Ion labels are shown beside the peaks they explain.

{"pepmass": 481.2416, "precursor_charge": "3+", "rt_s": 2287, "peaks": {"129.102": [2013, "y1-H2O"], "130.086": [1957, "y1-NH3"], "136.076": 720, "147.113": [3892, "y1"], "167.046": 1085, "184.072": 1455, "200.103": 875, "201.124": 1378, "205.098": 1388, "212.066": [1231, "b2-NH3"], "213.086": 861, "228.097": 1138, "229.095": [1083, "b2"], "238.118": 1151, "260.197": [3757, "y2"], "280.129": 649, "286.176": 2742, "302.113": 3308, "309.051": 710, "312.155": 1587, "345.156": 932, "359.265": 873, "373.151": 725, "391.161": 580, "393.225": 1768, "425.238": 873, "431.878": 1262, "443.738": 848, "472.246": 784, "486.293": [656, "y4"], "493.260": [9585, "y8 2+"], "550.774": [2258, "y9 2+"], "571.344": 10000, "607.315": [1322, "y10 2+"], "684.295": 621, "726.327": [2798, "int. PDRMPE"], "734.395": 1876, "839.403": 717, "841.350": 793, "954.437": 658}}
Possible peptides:
1. NNLDPDRMPEIK (high, 99%)
Calculated monoisotopic mass: 1440.7031 Da
Matched intensity: 42%
Cleavages seen: 6 of 11
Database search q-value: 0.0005
Order not shown by the fragments: P5-M8, P9-E10

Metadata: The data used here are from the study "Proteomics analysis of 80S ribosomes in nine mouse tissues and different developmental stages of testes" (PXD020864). The sample material stems from Mus musculus. Sample details: material: testis; time: adult; extract: 80S ribosome (monosome) proteins. Protein cleavage by trypsin. The spectra come from Orbitrap Fusion Lumos, and fragmentation was by HCD.